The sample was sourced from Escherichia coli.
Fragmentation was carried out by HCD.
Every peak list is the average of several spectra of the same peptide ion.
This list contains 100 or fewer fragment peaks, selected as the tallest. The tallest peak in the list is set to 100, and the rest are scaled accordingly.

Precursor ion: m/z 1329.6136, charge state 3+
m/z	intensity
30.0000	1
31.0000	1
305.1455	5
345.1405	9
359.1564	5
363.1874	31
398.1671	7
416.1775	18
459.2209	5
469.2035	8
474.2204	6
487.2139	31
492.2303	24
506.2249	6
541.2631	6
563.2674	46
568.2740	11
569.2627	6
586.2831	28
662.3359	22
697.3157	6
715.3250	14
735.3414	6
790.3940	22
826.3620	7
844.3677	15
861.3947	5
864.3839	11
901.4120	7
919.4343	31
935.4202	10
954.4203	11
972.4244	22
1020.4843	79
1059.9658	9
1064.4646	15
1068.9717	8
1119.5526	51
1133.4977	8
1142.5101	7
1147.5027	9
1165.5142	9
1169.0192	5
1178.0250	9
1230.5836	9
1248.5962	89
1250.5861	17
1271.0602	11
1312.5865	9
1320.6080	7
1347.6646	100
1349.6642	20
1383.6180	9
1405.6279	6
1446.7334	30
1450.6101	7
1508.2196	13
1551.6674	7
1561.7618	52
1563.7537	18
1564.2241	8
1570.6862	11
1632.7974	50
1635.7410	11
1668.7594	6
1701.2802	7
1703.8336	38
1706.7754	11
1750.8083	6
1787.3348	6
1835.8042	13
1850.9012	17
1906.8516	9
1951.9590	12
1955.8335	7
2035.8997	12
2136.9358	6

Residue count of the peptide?
The peptide has 37 residues.

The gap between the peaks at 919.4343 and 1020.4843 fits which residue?
The spacing comes out at 101.0500. That corresponds to threonine (T), residue mass 101.0477.

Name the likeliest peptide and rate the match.
ASEQAVEEQPQAHTEAEAETFAADVVEVTEQVAESEK (99%)

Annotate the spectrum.
- internal SEQ, 345.1405
- internal TEQ, 359.1564
- y3, 363.1874
- b4-H2O, 398.1671
- b4, 416.1775
- a5, 459.2209
- b5-H2O, 469.2035
- y4-H2O, 474.2204
- b5, 487.2139
- y4, 492.2303
- y5, 563.2674
- b6-H2O, 568.2740
- b6-NH3, 569.2627
- b6, 586.2831
- y6, 662.3359
- b7-H2O, 697.3157
- b7, 715.3250
- y7, 790.3940
- b8-H2O, 826.3620
- b8, 844.3677
- y8, 919.4343
- b9-H2O, 954.4203
- b9, 972.4244
- y9, 1020.4843
- b20-H2O++, 1059.9658
- b20++, 1068.9717
- y10, 1119.5526
- b21-H2O++, 1133.4977
- b21++, 1142.5101
- b22-H2O++, 1169.0192
- b22++, 1178.0250
- y11-H2O, 1230.5836
- y11, 1248.5962
- b24++, 1271.0602
- y12, 1347.6646
- b13, 1405.6279
- y13, 1446.7334
- y28++, 1508.2196
- y14, 1561.7618
- y15, 1632.7974
- y31++, 1701.2802
- y16, 1703.8336
- b16, 1706.7754
- y32++, 1750.8083
- b17, 1835.8042
- y17, 1850.9012
- b18, 1906.8516
- y18, 1951.9590
- b19, 2035.8997
- b20, 2136.9358

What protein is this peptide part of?
Signal recognition particle receptor FtsY (ftsY, P10121), residues 47 to 83.

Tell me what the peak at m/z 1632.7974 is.
The peak at m/z 1632.7974 is assigned to y15, which represents the last 15 residues (ADVVEVTEQVAESEK), charge 1+.

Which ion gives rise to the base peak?
What appears at m/z 1347.6646 is y12, namely the last 12 residues (VEVTEQVAESEK), charge 1+.